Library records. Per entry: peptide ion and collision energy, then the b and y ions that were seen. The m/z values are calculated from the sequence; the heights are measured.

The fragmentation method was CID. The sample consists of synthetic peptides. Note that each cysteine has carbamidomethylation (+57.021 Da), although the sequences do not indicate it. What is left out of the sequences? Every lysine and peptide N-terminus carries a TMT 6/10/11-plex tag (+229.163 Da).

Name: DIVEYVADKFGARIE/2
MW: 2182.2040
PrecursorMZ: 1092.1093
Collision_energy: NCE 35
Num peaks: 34
345.1971 10 b1
417.2456 1 y3
458.2812 10 b2
488.2827 2 y4
525.3189 8 y7++
545.3042 4 y5
557.3496 10 b3
618.3509 1 y9++
686.3922 22 b4
692.3726 5 y6
746.4266 2 b9++
749.4168 9 y11++
813.9381 3 y12++
848.4716 3 b11++
849.4556 20 b5
863.4723 3 y13++
883.9901 5 b12++
920.0143 28 y14++
948.5240 21 b6
962.0406 23 b13++
1018.5827 23 b14++
1019.5611 12 b7
1049.6305 100 y7
1134.5880 64 b8
1164.6575 10 y8
1235.6946 16 y9
1334.7629 8 y10
1491.8459 4 b9
1497.8263 13 y11
1626.8689 7 y12
1638.9143 2 b10
1695.9358 2 b11
1725.9373 7 y13
1839.0214 4 y14

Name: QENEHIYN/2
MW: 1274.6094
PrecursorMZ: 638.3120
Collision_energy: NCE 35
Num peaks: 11
296.1241 6 y2
409.2082 2 y3
434.2115 100 b5++
487.2714 3 b2
490.7536 91 b6++
546.2671 4 y4
572.2852 77 b7++
601.3143 2 b3
730.3569 12 b4
867.4158 18 b5
980.4999 15 b6

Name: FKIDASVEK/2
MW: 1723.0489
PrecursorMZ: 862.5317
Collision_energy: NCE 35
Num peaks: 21
376.2757 27 y1
377.2386 7 b1
481.8074 7 b4++
505.3183 14 y2
517.3259 1 b5++
560.8420 2 b6++
604.3867 7 y3
610.3762 2 b7++
674.4160 19 y8++
691.4188 10 y4
734.4965 21 b2
762.4559 100 y5
847.5806 13 b3
877.4828 16 y6
962.6075 95 b4
990.5669 16 y7
1033.6447 8 b5
1120.6766 8 b6
1219.7451 10 b7
1347.8248 10 y8
1348.7877 32 b8

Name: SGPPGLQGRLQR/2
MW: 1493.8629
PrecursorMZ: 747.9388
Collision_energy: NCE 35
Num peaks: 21
303.1775 7 y2
317.2022 29 b1
374.2237 36 b2
416.2616 21 y3
471.2765 14 b3
540.3116 36 b9++
561.3306 64 y10++
589.8412 36 y11++
596.8536 14 b10++
625.3507 21 b5
629.3842 14 y5
660.8829 93 b11++
738.4348 14 b6
866.4933 36 b7
923.5148 14 b8
1024.6011 7 y9
1079.6160 21 b9
1121.6538 21 y10
1178.6753 14 y11
1192.7000 14 b10
1320.7585 100 b11

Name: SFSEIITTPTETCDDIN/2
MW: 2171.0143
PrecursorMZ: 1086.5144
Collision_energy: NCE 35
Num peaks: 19
464.2707 2 b2
636.2294 1 y5
680.3453 4 b4
737.2770 7 y6
793.4293 19 b5
866.3196 3 y7
906.5134 42 b6
967.3673 4 y8
1007.5611 36 b7
1064.4200 100 y9
1108.6088 66 b8
1165.4678 27 y10
1205.6615 1 b9
1266.5154 25 y11
1306.7092 1 b10
1379.5995 8 y12
1435.7518 9 b11
1492.6836 2 y13
1536.7994 2 b12

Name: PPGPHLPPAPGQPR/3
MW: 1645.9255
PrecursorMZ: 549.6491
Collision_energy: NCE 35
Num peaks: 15
358.2081 31 b5++
361.7008 3 y7++
410.2272 100 y8++
414.7501 16 b6++
463.2765 4 b7++
481.2972 3 b3
535.2987 1 y10++
554.3045 3 y5
578.3500 2 b4
583.8251 4 y11++
625.3416 5 y6
715.4089 5 b5
722.3944 9 y7
819.4471 23 y8
828.4929 32 b6

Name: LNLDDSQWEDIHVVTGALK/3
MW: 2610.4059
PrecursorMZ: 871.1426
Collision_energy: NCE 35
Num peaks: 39
343.2543 6 b1
359.7367 1 y5++
376.2757 24 y1
457.2972 4 b2
458.8051 2 y7++
489.3598 17 y2
527.3345 12 y8++
560.3969 13 y3
570.3813 5 b3
583.8766 6 y9++
617.4184 45 y4
685.4082 13 b4
705.9113 1 y11++
718.4661 65 y5
798.9510 4 y12++
800.4351 22 b5
817.5345 100 y6
862.9803 3 y13++
887.4672 4 b6
897.9467 42 b13++
906.4963 14 y14++
916.6029 39 y7
947.4808 67 b14++
964.0098 9 y15++
998.0047 15 b15++
1015.5258 18 b7
1021.5233 3 y16++
1026.5154 14 b16++
1053.6617 20 y8
1062.0339 24 b17++
1078.0653 2 y17++
1118.5760 24 b18++
1135.0868 4 y18++
1166.7458 2 y9
1201.6051 4 b8
1281.7728 1 y10
1330.6477 6 b9
1445.6746 23 b10
1558.7587 28 b11

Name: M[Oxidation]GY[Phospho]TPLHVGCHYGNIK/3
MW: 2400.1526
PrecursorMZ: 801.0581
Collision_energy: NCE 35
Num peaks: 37
376.2757 38 y1
377.2056 12 b1
412.2474 1 y5++
480.7769 16 y6++
489.3598 13 y2
560.7922 9 y7++
563.2537 43 b7++
589.3029 25 y8++
603.4027 17 y3
612.7879 23 b8++
638.8371 58 y9++
641.2986 13 b9++
660.4242 76 y4
677.2567 9 b3
707.3666 100 y10++
721.3140 15 b10++
763.9086 10 y11++
778.3044 27 b4
789.8434 37 b11++
812.4350 18 y12++
823.4875 44 y5
862.9588 8 y13++
871.3751 32 b12++
875.3572 3 b5
899.8858 8 b13++
956.9073 17 b14++
960.5464 38 y6
984.4736 3 y14++
988.4412 43 b6
1012.9844 37 y15++
1120.5770 12 y7
1125.5001 19 b7
1177.5985 50 y8
1224.5686 9 b8
1276.6670 12 y9
1281.5901 2 b9
1413.7258 3 y10